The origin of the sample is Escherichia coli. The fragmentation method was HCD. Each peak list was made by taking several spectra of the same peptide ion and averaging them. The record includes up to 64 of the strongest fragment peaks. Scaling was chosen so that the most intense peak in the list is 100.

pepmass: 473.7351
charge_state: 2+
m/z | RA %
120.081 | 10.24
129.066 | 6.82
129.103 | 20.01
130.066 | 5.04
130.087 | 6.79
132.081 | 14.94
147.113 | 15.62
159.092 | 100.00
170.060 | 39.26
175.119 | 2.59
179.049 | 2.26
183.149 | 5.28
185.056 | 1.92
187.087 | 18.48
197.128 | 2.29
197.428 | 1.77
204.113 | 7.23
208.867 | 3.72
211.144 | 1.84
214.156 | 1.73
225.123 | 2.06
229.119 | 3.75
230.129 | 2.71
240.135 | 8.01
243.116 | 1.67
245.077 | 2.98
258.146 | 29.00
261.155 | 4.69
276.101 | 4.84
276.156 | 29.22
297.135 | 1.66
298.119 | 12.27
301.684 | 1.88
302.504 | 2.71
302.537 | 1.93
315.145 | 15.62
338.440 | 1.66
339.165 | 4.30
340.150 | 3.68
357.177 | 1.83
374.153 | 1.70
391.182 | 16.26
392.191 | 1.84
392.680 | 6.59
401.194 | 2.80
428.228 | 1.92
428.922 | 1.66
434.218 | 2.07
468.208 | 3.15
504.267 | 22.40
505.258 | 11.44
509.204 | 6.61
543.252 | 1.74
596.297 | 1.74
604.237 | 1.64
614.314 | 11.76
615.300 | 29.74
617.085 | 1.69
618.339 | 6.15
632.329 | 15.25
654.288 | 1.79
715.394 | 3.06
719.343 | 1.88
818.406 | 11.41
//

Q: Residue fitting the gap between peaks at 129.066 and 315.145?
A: The step is 186.079; tryptophan (W) has residue mass 186.079 and matches it.

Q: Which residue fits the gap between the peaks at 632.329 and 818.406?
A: The residue mass of tryptophan (W) is 186.079, which matches the gap of 186.077.

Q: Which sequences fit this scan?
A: GAWQLDEK, probability 99%

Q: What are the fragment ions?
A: 129.066 (b2) | 129.103 (y1-H2O) | 130.087 (y1-NH3) | 147.113 (y1) | 159.092 (W immonium) | 229.119 (internal LD) | 245.077 (internal DE) | 258.146 (y2-H2O) | 276.156 (y2) | 297.135 (b3-H2O) | 315.145 (b3) | 357.177 (internal QLD) | 374.153 (y3-NH3) | 391.182 (y3) | 392.191 (y3 isotope) | 401.194 (y6-NH3++) | 428.228 (internal WQL) | 504.267 (y4) | 543.252 (internal WQLD) | 614.314 (y5-H2O) | 615.300 (y5-NH3) | 632.329 (y5) | 654.288 (b6-NH3) | 818.406 (y6)

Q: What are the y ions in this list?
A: y1, y2, y3, y4, y5 and y6.

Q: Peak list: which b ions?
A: b2 and b3.

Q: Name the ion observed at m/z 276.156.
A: The signal at m/z 276.156 is annotated y2: the last 2 residues (EK), charge 1+.

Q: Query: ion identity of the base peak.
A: The peak at m/z 159.092 comes from W immonium, that is, the immonium ion of tryptophan.